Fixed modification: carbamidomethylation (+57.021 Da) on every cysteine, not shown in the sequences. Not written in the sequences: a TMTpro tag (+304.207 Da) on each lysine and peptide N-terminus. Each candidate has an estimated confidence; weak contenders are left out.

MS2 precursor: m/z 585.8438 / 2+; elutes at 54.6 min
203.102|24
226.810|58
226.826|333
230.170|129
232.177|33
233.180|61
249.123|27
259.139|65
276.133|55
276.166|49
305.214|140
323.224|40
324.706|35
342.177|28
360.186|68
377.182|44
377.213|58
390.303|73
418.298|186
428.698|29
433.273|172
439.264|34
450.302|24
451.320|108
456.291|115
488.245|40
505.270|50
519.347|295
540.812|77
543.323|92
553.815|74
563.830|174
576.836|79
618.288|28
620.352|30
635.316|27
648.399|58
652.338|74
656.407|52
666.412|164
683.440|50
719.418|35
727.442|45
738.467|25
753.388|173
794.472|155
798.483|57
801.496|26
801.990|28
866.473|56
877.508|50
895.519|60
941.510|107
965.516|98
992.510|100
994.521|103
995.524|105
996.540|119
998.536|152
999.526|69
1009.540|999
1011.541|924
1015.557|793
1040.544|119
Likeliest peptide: LTFQTTR 99%
Modifications: only the fixed ones
Elemental formula: C46[13C]7H88N12[15N]2O15
Calculated mass: 1169.6729 Da
Mass error: +0.1 ppm
Matched intensity: 25%
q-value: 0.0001
Measured neutral mass: 1169.673 Da
Order taken from the database: T6-R7
Annotation:
203.102|24 ?
226.810|58 ?
226.826|333 ?
230.170|129 ?
232.177|33 ?
233.180|61 ?
249.123|27 ?
259.139|65 y2-NH3
276.133|55 ?
276.166|49 y2
305.214|140 intact tag
323.224|40 ?
324.706|35 ?
342.177|28 ?
360.186|68 y3-NH3
377.182|44 TFQ internal
377.213|58 y3
390.303|73 a1
418.298|186 b1
428.698|29 ?
433.273|172 ?
439.264|34 ?
450.302|24 ?
451.320|108 ?
456.291|115 ?
488.245|40 y4-NH3
505.270|50 y4
519.347|295 b2
540.812|77 ?
543.323|92 ?
553.815|74 ?
563.830|174 ?
576.836|79 p-H2O++
618.288|28 ?
620.352|30 ?
635.316|27 y5-NH3
648.399|58 b3-H2O
652.338|74 y5
656.407|52 ?
666.412|164 b3
683.440|50 ?
719.418|35 ?
727.442|45 ?
738.467|25 ?
753.388|173 y6
794.472|155 b4
798.483|57 ?
801.496|26 ?
801.990|28 ?
866.473|56 ?
877.508|50 b5-H2O
895.519|60 b5
941.510|107 ?
965.516|98 ?
992.510|100 ?
994.521|103 ?
995.524|105 ?
996.540|119 ?
998.536|152 ?
999.526|69 ?
1009.540|999 ?
1011.541|924 ?
1015.557|793 ?
1040.544|119 ?

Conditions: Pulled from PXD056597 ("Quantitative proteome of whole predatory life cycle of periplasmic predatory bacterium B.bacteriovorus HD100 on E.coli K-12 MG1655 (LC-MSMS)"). The sample originates from Bdellovibrio bacteriovorus HD100. Sample conditions: strain: HD100 and K-12 MG1655; material: cell pellet; genotype: wild type; medium: Ca/HEPES buffer. The proteins were cleaved with trypsin. These spectra were measured on Orbitrap Fusion Lumos.